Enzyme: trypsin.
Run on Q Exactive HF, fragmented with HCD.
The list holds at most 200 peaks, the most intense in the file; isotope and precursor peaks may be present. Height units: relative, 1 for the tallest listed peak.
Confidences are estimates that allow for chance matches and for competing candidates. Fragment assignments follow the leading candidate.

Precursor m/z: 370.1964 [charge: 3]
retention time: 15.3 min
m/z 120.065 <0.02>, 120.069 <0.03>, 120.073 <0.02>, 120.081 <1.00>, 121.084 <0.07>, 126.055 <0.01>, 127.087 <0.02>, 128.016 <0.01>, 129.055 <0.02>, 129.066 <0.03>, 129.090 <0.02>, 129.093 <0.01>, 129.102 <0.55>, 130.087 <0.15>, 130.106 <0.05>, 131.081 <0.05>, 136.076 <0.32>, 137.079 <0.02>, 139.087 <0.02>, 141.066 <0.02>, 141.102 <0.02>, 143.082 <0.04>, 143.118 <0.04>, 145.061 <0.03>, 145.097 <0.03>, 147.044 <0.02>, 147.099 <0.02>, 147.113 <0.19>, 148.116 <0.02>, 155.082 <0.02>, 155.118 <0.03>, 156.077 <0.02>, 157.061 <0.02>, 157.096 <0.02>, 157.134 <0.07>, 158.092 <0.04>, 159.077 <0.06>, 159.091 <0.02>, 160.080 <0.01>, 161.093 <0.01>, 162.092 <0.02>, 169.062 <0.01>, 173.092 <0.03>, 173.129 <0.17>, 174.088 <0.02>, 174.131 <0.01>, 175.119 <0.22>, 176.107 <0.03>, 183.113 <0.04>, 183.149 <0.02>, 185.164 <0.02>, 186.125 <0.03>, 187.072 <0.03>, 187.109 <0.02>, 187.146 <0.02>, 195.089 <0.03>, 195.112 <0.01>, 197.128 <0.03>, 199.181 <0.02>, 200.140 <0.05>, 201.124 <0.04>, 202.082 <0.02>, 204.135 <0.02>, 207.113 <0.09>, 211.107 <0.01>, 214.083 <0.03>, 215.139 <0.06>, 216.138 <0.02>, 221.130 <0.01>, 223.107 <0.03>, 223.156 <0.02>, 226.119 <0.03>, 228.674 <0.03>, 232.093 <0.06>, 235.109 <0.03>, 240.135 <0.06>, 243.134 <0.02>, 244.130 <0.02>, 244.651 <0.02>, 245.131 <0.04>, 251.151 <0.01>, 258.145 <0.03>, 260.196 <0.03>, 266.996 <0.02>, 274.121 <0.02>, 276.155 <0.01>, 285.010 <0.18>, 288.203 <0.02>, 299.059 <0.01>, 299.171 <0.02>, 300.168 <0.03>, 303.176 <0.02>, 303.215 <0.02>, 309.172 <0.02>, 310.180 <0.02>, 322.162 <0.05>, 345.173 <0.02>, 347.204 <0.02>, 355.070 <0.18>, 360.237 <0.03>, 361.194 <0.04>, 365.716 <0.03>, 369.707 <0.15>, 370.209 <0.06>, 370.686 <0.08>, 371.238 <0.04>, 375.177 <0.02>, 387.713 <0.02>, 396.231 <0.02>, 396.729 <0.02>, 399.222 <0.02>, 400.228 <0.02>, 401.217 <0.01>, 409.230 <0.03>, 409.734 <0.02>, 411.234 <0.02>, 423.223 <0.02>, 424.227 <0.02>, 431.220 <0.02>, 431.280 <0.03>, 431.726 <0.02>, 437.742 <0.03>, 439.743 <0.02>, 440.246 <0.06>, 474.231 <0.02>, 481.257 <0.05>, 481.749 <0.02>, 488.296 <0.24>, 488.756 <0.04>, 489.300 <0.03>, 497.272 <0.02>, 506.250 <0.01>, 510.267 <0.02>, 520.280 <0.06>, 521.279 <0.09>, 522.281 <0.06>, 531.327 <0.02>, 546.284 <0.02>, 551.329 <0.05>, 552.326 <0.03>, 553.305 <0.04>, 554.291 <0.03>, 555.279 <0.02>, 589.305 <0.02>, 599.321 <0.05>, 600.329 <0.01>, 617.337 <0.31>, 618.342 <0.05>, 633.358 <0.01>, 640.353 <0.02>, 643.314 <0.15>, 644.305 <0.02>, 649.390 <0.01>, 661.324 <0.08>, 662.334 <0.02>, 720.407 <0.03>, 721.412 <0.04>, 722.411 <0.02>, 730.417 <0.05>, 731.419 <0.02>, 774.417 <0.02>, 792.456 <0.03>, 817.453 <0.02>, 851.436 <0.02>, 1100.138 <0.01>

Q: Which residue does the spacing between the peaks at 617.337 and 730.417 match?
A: That is a gap of 113.080, so it matches leucine or isoleucine (L/I) (residue mass 113.084).

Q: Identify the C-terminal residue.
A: Arginine, written R.

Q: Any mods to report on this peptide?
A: No, none to report.

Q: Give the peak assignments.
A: 175.119 = y1, 303.215 = y2, 360.237 = y3, 431.280 = y4, 216.138 = y4(2+), 488.296 = y5, 244.651 = y5(2+), 617.337 = y6, 309.172 = y6(2+), 730.417 = y7, 365.716 = y7(2+), 817.453 = y8, 409.230 = y8(2+), 437.742 = y9(2+), 481.257 = y10(2+), 235.109 = b2, 158.092 = y1-NH3, 599.321 = y6-H2O, 300.168 = y6-H2O(2+), 400.228 = y8-H2O(2+), 274.121 = b3-H2O, 474.231 = b5-H2O, 207.113 = a2, 214.083 = internal SGS-H2O, 232.093 = internal SGS, 240.135 = internal GSI-H2O, 258.145 = internal GSI, 120.081 = immonium F, 121.084 = immonium F isotope, 409.734 = y8(2+) isotope, 489.300 = y5 isotope, 600.329 = y6-H2O isotope, 618.342 = y6 isotope, 731.419 = y7 isotope

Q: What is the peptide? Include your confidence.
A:
1) FSGSIEGAGKR (0.99)

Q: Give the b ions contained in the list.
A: b2.

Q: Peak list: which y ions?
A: y1, y2, y3, y4, y5, y6, y7, y8, y9 and y10.

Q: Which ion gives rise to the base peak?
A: Ion: immonium F. m/z: 120.081. Corresponds to the immonium ion of phenylalanine.